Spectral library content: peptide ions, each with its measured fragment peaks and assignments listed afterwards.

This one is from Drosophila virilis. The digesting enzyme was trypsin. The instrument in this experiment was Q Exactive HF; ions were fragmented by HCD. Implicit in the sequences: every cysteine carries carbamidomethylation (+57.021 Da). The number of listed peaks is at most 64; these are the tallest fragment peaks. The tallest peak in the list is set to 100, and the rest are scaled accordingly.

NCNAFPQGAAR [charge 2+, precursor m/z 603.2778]
84.082 21
110.072 20
123.720 4
129.103 7
132.077 29
142.440 4
153.973 5
175.119 18 y1
184.073 4
195.088 14
209.103 17
217.886 13
258.056 5 b2-NH3
266.127 17
275.081 29 b2
281.088 6
290.160 4
294.122 5
300.169 4 y6(2+)
303.411 13
303.451 14
305.172 7
308.172 4
323.185 13
372.100 5 b3-NH3
374.213 5 y4
389.124 7 b3
394.221 17
411.232 5
428.263 22
443.136 5 b4-NH3
460.162 20 b4
465.295 5
490.348 4
493.291 7
510.785 46
521.775 6
539.297 8
541.346 49
582.306 6 y6-NH3
585.292 14
594.339 6
599.328 100 y6
636.671 4
665.335 16
713.393 35
746.395 34 y7
812.466 38
817.435 23 y8
883.504 53
931.479 36 y9
932.501 13
1077.587 8
Match confidence: high

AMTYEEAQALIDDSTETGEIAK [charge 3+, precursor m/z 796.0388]
164.725 5
175.090 36 a2
177.101 6
178.053 26
200.102 25 internal AQ
203.085 24 b2
210.025 29
218.150 24 y2
231.099 7 internal TE
237.123 13
281.152 6
293.114 6 internal YE
303.410 28
303.454 23
304.133 14 b3
330.128 6 internal EEA
331.233 26 y3
517.301 30 y5
596.579 6
618.343 42 y6
707.271 8 b6-H2O
725.273 13 b6
747.390 37 y7
793.337 9
835.306 10
848.439 43 y8
864.374 8
906.388 9
924.383 13 b8
935.464 33 y9
977.405 23 b9-H2O
995.410 47 b9
1050.495 43 y10
1096.461 7
1108.489 9 b10
1129.504 7
1130.521 8
1147.504 25 y11-H2O
1165.522 100 y11
1278.612 53 y12
1663.754 7
1684.040 8
Match confidence: high

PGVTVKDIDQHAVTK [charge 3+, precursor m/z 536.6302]
118.999 19
127.022 14
127.087 14 a2
129.103 100 y1-H2O
130.087 29 y1-NH3
134.993 11
144.048 15
145.032 11
145.043 29
147.113 31 y1
149.046 12
155.082 87 b2
160.043 14
167.056 15
173.129 18
176.020 15
178.054 32
201.124 20 y4-NH3(2+)
210.026 68
221.128 13
222.008 31
230.150 12 y2-H2O
240.134 11 internal GVT-H2O
248.161 48 y2
254.150 33 b3
258.145 18 internal GVT
280.049 11
281.051 17
298.060 11
299.062 85
300.022 13
326.037 53
333.190 17 y6-H2O(2+)
333.684 14 y6-NH3(2+)
337.189 19 b4-H2O
347.228 16 y3
355.197 13 b4
357.049 11
359.029 12
415.037 31
418.265 20 y4
436.255 12 b5-H2O
519.081 10
555.326 20 y5
577.816 25 y10(2+)
581.814 13
582.324 11
582.807 10
595.815 16 b11(2+)
627.348 12 y11(2+)
631.334 14 b12(2+)
666.363 13 y6-NH3
677.874 22 y12(2+)
678.374 28 y12(2+) isotope
683.385 13 y6
697.388 12 b7
727.407 13 y13(2+)
755.918 43 y14(2+)
798.412 25 y7
907.468 11
911.498 12 y8
1026.515 32 y9
1027.533 15
1154.629 18 y10
Match confidence: high

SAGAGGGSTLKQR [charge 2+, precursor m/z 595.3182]
96.319 14
124.265 9
131.082 46 a2
142.022 14
159.077 20 b2
175.119 13 y1
189.592 10
193.297 11
216.098 74 b3
218.282 13
259.140 16 a4
285.011 11
287.135 11 b4
294.950 10
303.440 59
355.071 14
357.068 39
423.742 18 y8(2+)
431.272 10 y3
452.256 71 y9(2+)
468.569 11
487.774 22 y10(2+)
508.262 15 b12(2+)
516.282 70 y11(2+)
621.396 10
645.401 16 y5
789.453 19 y7
846.473 47 y8
903.505 100 y9
1031.547 53 y11
1190.199 11
Match confidence: high

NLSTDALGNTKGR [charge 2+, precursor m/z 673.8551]
103.022 8
115.021 10
145.043 16
160.043 22
175.119 8 y1
176.020 13
178.053 50
183.112 11
200.140 100 a2
205.035 10
208.664 10
210.025 71
212.042 16
218.081 10
218.102 20
228.134 35 b2
236.042 9
252.037 11
262.055 11
263.944 13
303.415 41
303.457 20
340.154 9
372.202 8
616.831 12 y12(2+)
632.345 40 y6
665.338 11 parent-NH3(2+)
745.431 19 y7
816.471 49 y8
931.509 17 y9
1032.540 47 y10
1114.263 10
1119.588 86 y11
Match confidence: high